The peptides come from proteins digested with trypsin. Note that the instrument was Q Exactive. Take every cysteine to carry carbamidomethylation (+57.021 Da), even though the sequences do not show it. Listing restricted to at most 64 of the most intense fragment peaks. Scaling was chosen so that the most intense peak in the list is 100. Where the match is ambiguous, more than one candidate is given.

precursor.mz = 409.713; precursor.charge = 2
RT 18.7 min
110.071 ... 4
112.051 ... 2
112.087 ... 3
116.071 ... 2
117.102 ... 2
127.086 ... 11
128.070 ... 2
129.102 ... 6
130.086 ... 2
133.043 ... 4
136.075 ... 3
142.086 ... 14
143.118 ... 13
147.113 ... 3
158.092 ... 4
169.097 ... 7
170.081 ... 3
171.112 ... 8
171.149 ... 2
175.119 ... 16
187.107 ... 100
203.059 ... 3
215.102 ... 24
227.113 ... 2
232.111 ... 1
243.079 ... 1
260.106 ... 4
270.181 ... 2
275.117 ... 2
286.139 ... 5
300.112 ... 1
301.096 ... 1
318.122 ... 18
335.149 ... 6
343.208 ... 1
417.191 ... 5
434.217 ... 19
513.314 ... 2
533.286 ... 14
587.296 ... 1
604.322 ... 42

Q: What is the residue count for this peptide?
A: Length: 7 residues.

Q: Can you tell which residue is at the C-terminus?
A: R (arginine).

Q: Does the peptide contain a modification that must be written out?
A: No, none.

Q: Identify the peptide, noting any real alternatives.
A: DVAVVCR [0.99]

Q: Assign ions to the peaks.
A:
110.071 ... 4 [?]
112.051 ... 2 [?]
112.087 ... 3 [R-NH3 immonium]
116.071 ... 2 [?]
117.102 ... 2 [?]
127.086 ... 11 [?]
128.070 ... 2 [?]
129.102 ... 6 [?]
130.086 ... 2 [?]
133.043 ... 4 [C(cam) immonium]
136.075 ... 3 [?]
142.086 ... 14 [?]
143.118 ... 13 [internal-VA-CO]
147.113 ... 3 [?]
158.092 ... 4 [y1-NH3]
169.097 ... 7 [?]
170.081 ... 3 [?]
171.112 ... 8 [internal-VA]
171.149 ... 2 [?]
175.119 ... 16 [y1]
187.107 ... 100 [a2]
203.059 ... 3 [?]
215.102 ... 24 [b2]
227.113 ... 2 [?]
232.111 ... 1 [internal-VC-CO]
243.079 ... 1 [?]
260.106 ... 4 [internal-VC]
270.181 ... 2 [internal-VAV]
275.117 ... 2 [?]
286.139 ... 5 [b3]
300.112 ... 1 [?]
301.096 ... 1 [?]
318.122 ... 18 [y2-NH3]
335.149 ... 6 [y2]
343.208 ... 1 [?]
417.191 ... 5 [y3-NH3]
434.217 ... 19 [y3]
513.314 ... 2 [?]
533.286 ... 14 [y4]
587.296 ... 1 [y5-NH3]
604.322 ... 42 [y5]

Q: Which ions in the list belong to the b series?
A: b2 and b3.

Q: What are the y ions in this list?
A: y1, y2, y3, y4 and y5.

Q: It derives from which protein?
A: CD5 molecule like (CD5L, A0A9L0TP99), residues 99 to 105.

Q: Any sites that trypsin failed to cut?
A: No, none.